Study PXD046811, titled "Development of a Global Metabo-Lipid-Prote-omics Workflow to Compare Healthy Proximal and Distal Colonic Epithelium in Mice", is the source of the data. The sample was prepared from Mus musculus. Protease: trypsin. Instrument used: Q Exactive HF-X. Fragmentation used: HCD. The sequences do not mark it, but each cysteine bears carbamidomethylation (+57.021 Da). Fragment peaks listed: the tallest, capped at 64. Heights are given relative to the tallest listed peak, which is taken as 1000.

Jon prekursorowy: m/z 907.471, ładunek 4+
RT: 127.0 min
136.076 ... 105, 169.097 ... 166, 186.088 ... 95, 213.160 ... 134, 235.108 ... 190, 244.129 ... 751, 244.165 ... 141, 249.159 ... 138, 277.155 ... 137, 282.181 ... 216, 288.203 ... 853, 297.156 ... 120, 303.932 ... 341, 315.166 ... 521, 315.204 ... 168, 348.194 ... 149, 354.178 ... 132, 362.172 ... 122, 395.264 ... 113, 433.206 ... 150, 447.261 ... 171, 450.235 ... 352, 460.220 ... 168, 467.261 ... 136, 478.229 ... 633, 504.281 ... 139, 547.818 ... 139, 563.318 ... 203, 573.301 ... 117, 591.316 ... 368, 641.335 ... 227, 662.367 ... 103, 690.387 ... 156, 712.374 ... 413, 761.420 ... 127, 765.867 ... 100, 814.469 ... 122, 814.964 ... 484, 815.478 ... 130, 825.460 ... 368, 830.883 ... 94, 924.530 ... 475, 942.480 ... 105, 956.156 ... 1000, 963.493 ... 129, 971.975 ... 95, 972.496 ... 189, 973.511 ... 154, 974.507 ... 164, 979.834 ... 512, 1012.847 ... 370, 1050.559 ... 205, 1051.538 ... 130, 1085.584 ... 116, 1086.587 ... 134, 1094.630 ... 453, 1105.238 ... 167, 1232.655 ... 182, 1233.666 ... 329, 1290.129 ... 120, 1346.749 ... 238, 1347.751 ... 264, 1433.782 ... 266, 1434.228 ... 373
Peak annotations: y2 +LR 288.20, y4 +TD 504.28, y5 +H 641.34, y6 +A 712.37, y7 +L 825.46, y8 +V 924.53, y10 +GI 1094.63, y10++ 547.82, y27+++ 956.16, y28+++ +A 979.83, y29+++ +V 1012.85, y30+++ +I 1050.56, b3 +SGV 244.13, b4 +A 315.17, b5 +Y 478.23, b6 +I 591.32, b7 +V 690.39, b8 +A 761.42, y13-H2O 1433.78, b4-H2O 297.16, b5-H2O 460.22, b6-H2O 573.30, a5 450.24, a6 563.32, internal AP 169.10, internal IV 213.16, internal AY 235.11, internal YI-CO 249.16, internal YI 277.16, internal AYI 348.19, internal VAYI 447.26, imm. Y 136.08
First choice: SGVAYIVAPSGSTADKVVIEACDELGIVLAHTDLR
Assignment confidence: 90%
Elemental formula: C158H260N42O53S
Cleavages seen: 13 of 34
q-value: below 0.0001
Protein match: Bifunctional purine biosynthesis protein ATIC (Atic, Q9CWJ9)
Location: 554-588
Precursor neutral mass: 3625.855 Da
Stretches of unproven order: S1-V3, P9-L25, G26-I27, T32-D33, L34-R35